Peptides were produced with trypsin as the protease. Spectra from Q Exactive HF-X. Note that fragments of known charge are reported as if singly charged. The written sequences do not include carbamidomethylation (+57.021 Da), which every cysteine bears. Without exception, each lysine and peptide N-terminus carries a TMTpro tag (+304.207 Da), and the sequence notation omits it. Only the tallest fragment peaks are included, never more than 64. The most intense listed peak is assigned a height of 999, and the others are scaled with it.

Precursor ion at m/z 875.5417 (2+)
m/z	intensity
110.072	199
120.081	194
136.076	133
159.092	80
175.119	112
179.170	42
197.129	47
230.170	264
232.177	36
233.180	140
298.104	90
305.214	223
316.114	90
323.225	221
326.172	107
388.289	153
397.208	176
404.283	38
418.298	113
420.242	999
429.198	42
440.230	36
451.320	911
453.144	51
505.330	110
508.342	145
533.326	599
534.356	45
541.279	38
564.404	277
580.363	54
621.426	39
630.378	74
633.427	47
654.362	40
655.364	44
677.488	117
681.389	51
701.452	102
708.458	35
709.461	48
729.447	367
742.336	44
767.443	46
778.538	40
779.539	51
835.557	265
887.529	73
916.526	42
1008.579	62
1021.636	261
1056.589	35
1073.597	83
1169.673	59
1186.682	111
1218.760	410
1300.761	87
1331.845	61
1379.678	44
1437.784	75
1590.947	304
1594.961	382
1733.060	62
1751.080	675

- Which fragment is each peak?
  451.32 = y1 | 564.40 = y2 | 677.49 = y3 | 778.54 = y4 | 835.56 = y5 | 1021.64 = y6 | 420.24 = b1 | 533.33 = b2 | 630.38 = b3 | 729.45 = b4 | 1073.60 = b7 | 1186.68 = b8 | 505.33 = a2 | 701.45 = a4 | 197.13 = PV internal | 440.23 = PVWG internal | 541.28 = PVWGT internal | 654.36 = PVWGTL internal | 159.09 = imm(W) | 305.21 = cleaved tag

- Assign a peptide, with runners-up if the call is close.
  DIPVWGTLIK
How sure: almost certain

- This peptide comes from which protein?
  Lysophosphatidylcholine acyltransferase 1 (LPCAT1, A0A9F3QUJ7), residues 164 to 173.

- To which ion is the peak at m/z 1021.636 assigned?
  Peak at m/z 1021.636, assigned y6: the last 6 residues (WGTLIK), charge 1+.

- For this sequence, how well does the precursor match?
  From the calculated m/z, 875.5416, an error of +0.1 ppm follows.